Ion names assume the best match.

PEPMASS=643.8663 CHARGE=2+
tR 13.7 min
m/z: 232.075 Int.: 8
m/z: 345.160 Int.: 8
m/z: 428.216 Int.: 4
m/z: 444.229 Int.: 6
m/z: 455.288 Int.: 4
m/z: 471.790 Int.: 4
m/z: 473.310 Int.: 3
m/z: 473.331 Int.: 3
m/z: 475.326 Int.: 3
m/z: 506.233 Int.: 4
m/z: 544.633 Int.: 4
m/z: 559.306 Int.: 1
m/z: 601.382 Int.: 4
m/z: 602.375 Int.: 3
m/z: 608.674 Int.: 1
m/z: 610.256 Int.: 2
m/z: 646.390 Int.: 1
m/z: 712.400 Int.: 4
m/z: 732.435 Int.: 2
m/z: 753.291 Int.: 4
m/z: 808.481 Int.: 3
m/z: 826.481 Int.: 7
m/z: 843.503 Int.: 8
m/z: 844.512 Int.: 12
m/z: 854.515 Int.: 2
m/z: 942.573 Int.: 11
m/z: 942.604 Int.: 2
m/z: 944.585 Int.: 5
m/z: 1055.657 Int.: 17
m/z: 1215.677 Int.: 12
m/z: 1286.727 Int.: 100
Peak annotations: 232.075 b2+ | 345.160 b3+ | 428.216 LEQG internal | 444.229 b4+ | 455.288 IVLE internal | 471.790 y8++ | 601.382 y5+ | 712.400 y6-H2O+ | 826.481 y7-NH3+ | 843.503 y7+ | 942.573 y8+ | 1055.657 y9+ | 1215.677 y10+ | 1286.727 precursor+
Sequences that fit:
1. AC(cam)IVLEQGLKR (firm, 99%)
Mods: carbamidomethylation on C2; Calculated mass: 1285.7176 Da; Error: +0.3 ppm; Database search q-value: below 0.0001; Protein: Pseudouridine synthase (Amuc_0242, B2UMD6); Location: 184-194; Taxon: Akkermansia muciniphila; Measured neutral mass: 1285.718 Da; Residues whose order the peaks leave open: L5-E6, Q7-R11

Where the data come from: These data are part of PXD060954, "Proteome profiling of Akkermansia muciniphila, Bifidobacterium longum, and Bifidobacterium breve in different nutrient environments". The sample was sourced from Akkermansia muciniphila ATCC BAA-835. Enzyme: trypsin. Tandem mass spectra were obtained on timsTOF Pro.